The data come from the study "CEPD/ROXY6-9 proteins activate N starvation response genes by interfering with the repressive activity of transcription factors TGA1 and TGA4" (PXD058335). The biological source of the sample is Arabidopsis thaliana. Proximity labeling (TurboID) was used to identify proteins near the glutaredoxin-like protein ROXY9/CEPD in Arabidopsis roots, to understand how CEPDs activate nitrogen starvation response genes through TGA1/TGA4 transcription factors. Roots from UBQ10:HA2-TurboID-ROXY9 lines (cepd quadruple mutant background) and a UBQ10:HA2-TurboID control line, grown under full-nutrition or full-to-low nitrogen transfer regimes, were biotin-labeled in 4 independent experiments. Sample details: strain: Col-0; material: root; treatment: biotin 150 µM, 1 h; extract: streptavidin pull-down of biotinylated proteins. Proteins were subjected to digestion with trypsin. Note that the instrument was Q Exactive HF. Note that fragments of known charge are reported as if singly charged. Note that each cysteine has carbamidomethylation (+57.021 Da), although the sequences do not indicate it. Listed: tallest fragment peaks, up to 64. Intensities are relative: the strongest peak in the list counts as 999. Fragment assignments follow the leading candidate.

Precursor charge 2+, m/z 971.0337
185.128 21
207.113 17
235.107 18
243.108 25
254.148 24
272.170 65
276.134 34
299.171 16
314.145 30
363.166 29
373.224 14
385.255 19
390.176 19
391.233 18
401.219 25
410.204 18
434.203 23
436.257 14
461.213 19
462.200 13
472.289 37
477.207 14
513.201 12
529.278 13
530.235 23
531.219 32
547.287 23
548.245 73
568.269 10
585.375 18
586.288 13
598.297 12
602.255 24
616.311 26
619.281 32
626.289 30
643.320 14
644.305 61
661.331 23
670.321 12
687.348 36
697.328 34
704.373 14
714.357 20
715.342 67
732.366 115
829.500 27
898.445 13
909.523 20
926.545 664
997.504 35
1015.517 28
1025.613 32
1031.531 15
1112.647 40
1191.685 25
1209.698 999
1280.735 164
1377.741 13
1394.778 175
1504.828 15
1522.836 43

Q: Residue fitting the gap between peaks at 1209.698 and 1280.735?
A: Measured gap 71.037 versus residue mass 71.037: a match to alanine (A).

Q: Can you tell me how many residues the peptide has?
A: 18 residues in total.

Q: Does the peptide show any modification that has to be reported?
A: The answer is no.

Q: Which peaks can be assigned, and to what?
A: 272.170 y2 +PR, 385.255 y3 +L, 472.289 y4 +S, 585.375 y5 +L, 829.500 y7 +PF, 926.545 y8 +P, 1025.613 y9 +V, 1112.647 y10 +S, 1209.698 y11 +P, 1280.735 y12 +A, 1394.778 y13 +N, 1522.836 y14 +Q, 185.128 b2 +LA, 547.287 b5 +SFQ, 661.331 b6 +N, 732.366 b7 +A, 1015.517 b10 +PSV, 909.523 y8-NH3, 1191.685 y11-H2O, 1377.741 y13-NH3, 1504.828 y14-H2O, 254.148 b3-H2O, 401.219 b4-H2O, 529.278 b5-H2O, 643.320 b6-H2O, 644.305 b6-NH3, 714.357 b7-H2O, 715.342 b7-NH3, 898.445 b9-H2O, 997.504 b10-H2O, 704.373 a7, 207.113 int(SF-CO), 235.107 int(SF), 243.108 int(QN), 276.134 int(FQ), 314.145 int(QNA), 363.166 int(SFQ), 390.176 int(FQN), 434.203 int(ASFQ), 461.213 int(FQNA), 477.207 int(SFQN)

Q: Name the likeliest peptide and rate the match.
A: LASFQNAPSVPPFLSLPR, very strong